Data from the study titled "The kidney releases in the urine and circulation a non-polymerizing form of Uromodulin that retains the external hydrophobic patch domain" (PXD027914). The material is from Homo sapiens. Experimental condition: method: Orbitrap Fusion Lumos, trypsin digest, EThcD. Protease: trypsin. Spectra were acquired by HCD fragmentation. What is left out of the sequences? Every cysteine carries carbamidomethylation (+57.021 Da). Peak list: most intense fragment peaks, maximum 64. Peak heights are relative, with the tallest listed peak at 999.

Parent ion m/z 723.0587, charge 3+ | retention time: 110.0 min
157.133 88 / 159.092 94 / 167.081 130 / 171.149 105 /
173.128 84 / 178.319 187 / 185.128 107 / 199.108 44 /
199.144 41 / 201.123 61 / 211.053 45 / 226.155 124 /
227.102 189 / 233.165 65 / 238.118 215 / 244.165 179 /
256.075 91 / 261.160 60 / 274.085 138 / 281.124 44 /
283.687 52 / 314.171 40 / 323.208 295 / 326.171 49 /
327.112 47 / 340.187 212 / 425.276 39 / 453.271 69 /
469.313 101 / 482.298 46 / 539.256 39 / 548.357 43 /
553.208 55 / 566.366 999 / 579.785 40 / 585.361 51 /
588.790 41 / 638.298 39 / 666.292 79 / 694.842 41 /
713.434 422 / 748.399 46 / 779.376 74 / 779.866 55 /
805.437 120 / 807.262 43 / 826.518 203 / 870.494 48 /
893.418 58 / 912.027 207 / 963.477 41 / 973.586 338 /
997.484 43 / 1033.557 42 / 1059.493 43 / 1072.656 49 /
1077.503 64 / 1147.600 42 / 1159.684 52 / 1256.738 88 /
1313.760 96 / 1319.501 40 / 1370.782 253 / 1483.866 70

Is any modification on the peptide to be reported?
Yes, as follows: oxidation on P2.

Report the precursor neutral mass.
2166.154 Da, obtained as 3 × (m/z − 1.00728).

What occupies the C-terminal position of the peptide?
Lysine, written K.

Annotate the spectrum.
y2: 244.165
y4: 469.313
y5: 566.366
y5^2: 283.687
y6: 713.434
y7: 826.518
y8: 973.586
y9: 1072.656
y10: 1159.684
y11: 1256.738
y12: 1313.760
y13: 1370.782
y14: 1483.866
y17^2: 912.027
b2: 274.085
y2-H2O: 226.155
b2-H2O: 256.075
b3-H2O: 327.112
b5-H2O: 553.208
b6-H2O: 666.292
b7-H2O: 779.376
b9-H2O: 893.418
b11-H2O: 1077.503
internal PE-CO: 199.108
internal PE: 227.102
internal FL-CO: 233.165
internal FL: 261.160
internal PPK: 323.208
internal PEL: 340.187
internal PELL: 453.271

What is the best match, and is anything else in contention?
CP(+15.99)APELLGGPSVFLFPPKPK
Match confidence: fairly high, 90%
Competing matches: n/a

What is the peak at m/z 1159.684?
Peak at m/z 1159.684, assigned y10: the last 10 residues (SVFLFPPKPK), charge 1+.

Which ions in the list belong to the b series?
b2.

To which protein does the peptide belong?
Immunoglobulin gamma-1 heavy chain (P0DOX5), residues 231 to 250; it is shared, with other genes numbering 2.